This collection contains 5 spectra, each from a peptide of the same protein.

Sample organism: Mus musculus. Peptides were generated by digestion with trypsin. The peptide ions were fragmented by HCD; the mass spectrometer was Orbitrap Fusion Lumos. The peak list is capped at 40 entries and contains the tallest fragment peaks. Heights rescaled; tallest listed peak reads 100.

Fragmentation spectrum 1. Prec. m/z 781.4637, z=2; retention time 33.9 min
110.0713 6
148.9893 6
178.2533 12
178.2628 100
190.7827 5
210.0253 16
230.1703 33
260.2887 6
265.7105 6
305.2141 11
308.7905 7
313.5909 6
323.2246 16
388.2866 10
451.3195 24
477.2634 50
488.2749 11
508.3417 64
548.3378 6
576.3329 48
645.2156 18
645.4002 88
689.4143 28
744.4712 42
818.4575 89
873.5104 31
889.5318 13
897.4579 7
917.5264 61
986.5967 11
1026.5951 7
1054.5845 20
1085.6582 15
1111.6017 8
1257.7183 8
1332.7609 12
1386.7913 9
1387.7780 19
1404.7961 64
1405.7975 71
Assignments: 110.0713 immonium H | 305.2141 intact tag | 451.3195 y1 | 477.2634 b2 | 508.3417 y2 | 548.3378 a3 | 576.3329 b3 | 645.4002 y3 | 689.4143 b4 | 744.4712 y4 | 818.4575 b5 | 873.5104 y5 | 889.5318 a6 | 917.5264 b6 | 986.5967 y6 | 1026.5951 a7 | 1054.5845 b7 | 1085.6582 y7 | 1111.6017 b8
ID: [TMTpro]-GDVIEVHGK[TMTpro], 0.99

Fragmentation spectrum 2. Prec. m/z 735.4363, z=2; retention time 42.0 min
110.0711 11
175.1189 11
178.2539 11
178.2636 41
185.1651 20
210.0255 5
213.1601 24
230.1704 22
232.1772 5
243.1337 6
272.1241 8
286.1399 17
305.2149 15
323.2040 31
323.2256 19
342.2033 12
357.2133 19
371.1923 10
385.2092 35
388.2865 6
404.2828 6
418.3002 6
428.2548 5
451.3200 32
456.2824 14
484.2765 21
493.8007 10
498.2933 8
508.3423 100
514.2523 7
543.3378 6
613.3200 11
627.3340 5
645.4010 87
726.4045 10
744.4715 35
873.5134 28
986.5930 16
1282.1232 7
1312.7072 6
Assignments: 110.0711 immonium H | 185.1651 a2 | 213.1601 b2 | 243.1337 int. IE | 272.1241 int. GDV | 286.1399 int. LGD | 305.2149 intact tag | 342.2033 int. VIE | 357.2133 a4 | 385.2092 b4 | 428.2548 y5-H2O++ | 451.3200 y1 | 456.2824 a5 | 484.2765 b5 | 493.8007 y6++ | 508.3423 y2 | 543.3378 y7++ | 645.4010 y3 | 726.4045 b7 | 744.4715 y4 | 873.5134 y5 | 986.5930 y6
ID: VLGDVIEVHGK[TMTpro], 0.99

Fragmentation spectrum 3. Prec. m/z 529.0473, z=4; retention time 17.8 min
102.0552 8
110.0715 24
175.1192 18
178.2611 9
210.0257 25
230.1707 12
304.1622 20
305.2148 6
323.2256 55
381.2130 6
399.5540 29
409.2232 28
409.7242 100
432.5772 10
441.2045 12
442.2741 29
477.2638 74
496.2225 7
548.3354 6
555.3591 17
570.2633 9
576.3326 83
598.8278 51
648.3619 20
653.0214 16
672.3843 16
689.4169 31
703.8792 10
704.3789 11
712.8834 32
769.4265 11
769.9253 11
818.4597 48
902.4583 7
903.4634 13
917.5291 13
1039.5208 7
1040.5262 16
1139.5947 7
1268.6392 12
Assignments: 102.0552 immonium E | 110.0715 immonium H | 175.1192 y1 | 304.1622 y2 | 305.2148 intact tag | 399.5540 y7+++ | 432.5772 y8+++ | 477.2638 b2 | 548.3354 a3 | 570.2633 y4 | 576.3326 b3 | 598.8278 y7++ | 648.3619 y8++ | 689.4169 b4 | 703.8792 y9-H2O++ | 704.3789 y9-H2O++ M+1 | 712.8834 y9++ | 769.4265 y10++ | 769.9253 y10++ M+1 | 818.4597 b5 | 917.5291 b6
ID: [TMTpro]-GDVIEVHGK[TMTpro]HEER, 0.99

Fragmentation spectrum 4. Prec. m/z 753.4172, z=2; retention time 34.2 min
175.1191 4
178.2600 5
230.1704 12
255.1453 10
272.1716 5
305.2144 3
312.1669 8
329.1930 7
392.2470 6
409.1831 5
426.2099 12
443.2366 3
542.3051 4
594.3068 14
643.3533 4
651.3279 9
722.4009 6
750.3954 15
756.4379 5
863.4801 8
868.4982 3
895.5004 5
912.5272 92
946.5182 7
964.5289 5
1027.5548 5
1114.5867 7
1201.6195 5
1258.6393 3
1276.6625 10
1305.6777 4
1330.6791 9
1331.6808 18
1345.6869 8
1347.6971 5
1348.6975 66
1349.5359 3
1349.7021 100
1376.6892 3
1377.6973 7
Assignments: 175.1191 y1 | 255.1453 y2-NH3 | 272.1716 y2 | 305.2144 intact tag | 312.1669 y3-NH3 | 329.1930 y3 | 392.2470 b1 | 426.2099 y4-NH3 | 443.2366 y4 | 542.3051 y5 | 594.3068 b3 | 643.3533 y6 | 651.3279 b4 | 722.4009 a5 | 750.3954 b5 | 756.4379 y7 | 863.4801 b6 | 895.5004 y9-NH3 | 912.5272 y9 | 946.5182 b7-H2O | 964.5289 b7 | 1027.5548 y10 | 1114.5867 y11
ID: [TMTpro]-SSDGVLTVNGPR, 0.99

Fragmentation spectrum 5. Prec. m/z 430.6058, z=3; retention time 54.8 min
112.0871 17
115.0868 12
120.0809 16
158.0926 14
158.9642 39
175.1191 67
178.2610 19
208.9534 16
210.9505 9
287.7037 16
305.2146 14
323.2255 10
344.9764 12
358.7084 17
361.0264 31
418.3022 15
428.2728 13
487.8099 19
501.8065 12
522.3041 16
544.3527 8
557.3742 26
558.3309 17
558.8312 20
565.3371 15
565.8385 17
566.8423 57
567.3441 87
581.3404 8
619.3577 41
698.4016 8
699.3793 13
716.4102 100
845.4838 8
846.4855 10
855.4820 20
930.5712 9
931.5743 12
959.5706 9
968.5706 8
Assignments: 112.0871 immonium R-NH3 | 120.0809 immonium F | 158.0926 y1-NH3 | 175.1191 y1 | 287.7037 b2++ | 305.2146 intact tag | 358.7084 y6++ | 418.3022 b1 | 428.2728 b5++ | 501.8065 b6++ | 522.3041 y4 | 557.3742 b2-NH3 | 619.3577 y5 | 698.4016 y6-H2O | 699.3793 y6-NH3 | 716.4102 y6 | 855.4820 y7-NH3
ID: [TMTpro]-LRPPSFLR, 0.99

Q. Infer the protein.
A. Alpha-crystallin B chain (Cryab, P23927).

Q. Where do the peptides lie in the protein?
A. LRPPSFLR (49-56), VLGDVIEVHGK (93-103), GDVIEVHGK (95-103), GDVIEVHGKHEER (95-107), SSDGVLTVNGPR (138-149).

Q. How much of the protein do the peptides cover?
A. In residues: 35 of 175, or 20%.